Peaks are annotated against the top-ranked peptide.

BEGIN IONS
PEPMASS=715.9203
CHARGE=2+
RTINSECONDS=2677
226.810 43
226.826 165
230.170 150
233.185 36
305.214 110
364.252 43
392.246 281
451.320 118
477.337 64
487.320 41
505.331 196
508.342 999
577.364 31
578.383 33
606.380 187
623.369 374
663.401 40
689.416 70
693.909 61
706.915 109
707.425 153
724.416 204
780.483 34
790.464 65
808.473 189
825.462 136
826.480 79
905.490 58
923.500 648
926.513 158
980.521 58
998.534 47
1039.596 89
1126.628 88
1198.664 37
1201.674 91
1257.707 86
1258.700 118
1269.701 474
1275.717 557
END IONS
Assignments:
b1: 392.246
y4: 724.416
b2: 505.331
b3: 606.380
y6: 926.513
b4: 707.425
y5: 825.462
y1: 451.320
whole tag: 305.214
prec-H2O++: 706.915
y7: 1039.596
b4-H2O: 689.416
a2: 477.337
b7: 980.521
a1: 364.252
b2-H2O: 487.320
a3: 578.383
Peptide: [TMTpro]-SLTTDSAK[TMTpro] (0.65); or [TMTpro]-STLTDSAK[TMTpro] (0.10)
Precursor neutral mass: 1429.826 Da

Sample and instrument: The specimen is from Bdellovibrio bacteriovorus HD100. Experimental condition: strain: HD100 and K-12 MG1655; material: cell pellet; genotype: wild type; medium: Ca/HEPES buffer. The digesting enzyme was trypsin. The data come from Orbitrap Fusion Lumos.